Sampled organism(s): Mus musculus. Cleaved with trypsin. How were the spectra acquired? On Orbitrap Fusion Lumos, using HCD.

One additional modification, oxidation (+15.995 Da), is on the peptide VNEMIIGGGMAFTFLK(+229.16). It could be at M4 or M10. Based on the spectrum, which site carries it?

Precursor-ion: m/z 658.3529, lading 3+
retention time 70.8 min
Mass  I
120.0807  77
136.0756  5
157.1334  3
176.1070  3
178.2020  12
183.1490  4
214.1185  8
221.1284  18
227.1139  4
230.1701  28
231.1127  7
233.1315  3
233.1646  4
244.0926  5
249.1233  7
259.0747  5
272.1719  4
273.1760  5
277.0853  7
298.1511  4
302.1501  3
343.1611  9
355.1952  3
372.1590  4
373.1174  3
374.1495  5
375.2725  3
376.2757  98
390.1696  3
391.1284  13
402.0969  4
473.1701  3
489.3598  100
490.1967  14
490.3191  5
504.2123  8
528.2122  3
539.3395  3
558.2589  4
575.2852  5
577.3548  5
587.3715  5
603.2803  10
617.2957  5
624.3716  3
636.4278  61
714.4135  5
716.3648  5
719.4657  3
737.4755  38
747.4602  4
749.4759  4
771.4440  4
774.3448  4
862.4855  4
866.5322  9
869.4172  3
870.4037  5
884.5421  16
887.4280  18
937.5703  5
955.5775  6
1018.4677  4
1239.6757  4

The site that agrees with b4 at 490.1967, b5 at 603.2803 and b9 at 887.4280 is M4 and not M10. The modification sits at M4, so the peptide is VNEM(+15.99)IIGGGMAFTFLK(+229.16).

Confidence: almost certain, 99%
Marked peaks: 120.08 [immonium F], 214.12 [b2], 221.13 [int FT-CO], 230.17 [whole tag], 231.11 [int FT-H2O], 244.09 [int NE], 249.12 [int FT], 259.07 [int EM(+15.99)-H2O], 277.09 [int EM(+15.99)], 343.16 [b3], 372.16 [int EM(+15.99)I-H2O], 373.12 [int NEM(+15.99)-H2O], 376.28 [y1], 390.17 [int EM(+15.99)I], 391.13 [int NEM(+15.99)], 473.17 [b4-NH3], 489.36 [y2], 490.20 [b4], 504.21 [int NEM(+15.99)I], 575.29 [a5], 603.28 [b5], 636.43 [y3], 716.36 [b6], 719.47 [y4-H2O], 737.48 [y4], 866.53 [y5-H2O], 869.42 [b9-H2O], 870.40 [b9-NH3], 884.54 [y5], 887.43 [b9], 937.57 [y6-H2O], 955.58 [y6], 1018.47 [b10], 1239.68 [y10-H2O]